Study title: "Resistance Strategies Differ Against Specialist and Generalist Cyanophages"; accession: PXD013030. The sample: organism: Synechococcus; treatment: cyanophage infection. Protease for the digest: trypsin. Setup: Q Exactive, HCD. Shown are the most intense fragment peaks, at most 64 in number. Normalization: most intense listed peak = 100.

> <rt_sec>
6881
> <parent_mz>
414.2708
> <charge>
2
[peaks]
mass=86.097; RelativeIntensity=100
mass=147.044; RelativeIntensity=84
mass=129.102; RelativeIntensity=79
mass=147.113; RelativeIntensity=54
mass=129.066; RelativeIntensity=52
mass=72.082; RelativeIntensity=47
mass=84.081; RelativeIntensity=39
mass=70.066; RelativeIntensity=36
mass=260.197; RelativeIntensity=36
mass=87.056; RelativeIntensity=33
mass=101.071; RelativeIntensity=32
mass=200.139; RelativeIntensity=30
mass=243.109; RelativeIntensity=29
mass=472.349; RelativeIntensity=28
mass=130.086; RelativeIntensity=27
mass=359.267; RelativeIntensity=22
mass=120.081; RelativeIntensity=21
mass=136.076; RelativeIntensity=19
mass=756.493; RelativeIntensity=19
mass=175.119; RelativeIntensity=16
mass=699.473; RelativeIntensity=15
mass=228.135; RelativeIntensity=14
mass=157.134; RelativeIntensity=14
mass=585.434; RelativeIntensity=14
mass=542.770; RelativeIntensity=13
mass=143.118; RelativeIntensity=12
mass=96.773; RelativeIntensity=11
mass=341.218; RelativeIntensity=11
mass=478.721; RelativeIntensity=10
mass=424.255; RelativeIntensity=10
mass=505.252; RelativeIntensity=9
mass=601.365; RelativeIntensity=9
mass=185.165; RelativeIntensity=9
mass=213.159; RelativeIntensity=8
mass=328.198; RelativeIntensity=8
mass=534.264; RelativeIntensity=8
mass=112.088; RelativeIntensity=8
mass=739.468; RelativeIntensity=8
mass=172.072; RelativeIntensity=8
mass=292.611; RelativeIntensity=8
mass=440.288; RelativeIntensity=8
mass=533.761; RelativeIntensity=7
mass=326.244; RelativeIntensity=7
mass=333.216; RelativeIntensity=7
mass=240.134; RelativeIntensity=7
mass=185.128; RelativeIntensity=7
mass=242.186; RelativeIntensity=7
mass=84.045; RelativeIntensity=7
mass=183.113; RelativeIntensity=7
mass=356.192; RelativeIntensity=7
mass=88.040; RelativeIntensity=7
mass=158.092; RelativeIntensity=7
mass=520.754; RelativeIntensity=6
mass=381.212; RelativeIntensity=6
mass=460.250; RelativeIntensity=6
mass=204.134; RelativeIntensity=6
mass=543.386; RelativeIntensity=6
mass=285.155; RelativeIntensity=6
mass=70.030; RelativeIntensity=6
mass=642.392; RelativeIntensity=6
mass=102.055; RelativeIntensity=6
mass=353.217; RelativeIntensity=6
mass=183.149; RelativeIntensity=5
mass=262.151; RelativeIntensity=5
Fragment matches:
m/z 72.082: imm(V)
m/z 84.081: imm(K-NH3)
m/z 86.097: imm(L/I)
m/z 101.071: a1
m/z 129.066: b1
m/z 129.102: y1-H2O
m/z 130.086: y1-NH3
m/z 147.113: y1
m/z 200.139: a2
m/z 228.135: b2
m/z 341.218: internal VVAA
m/z 359.267: y3
m/z 699.473: y7
Call: (+57.02)-AVVAALVK (possible) / LAGGVAVIK (unlikely) / (+57.02)-AVVAAVLK (unlikely)
Precursor neutral mass: 826.527 Da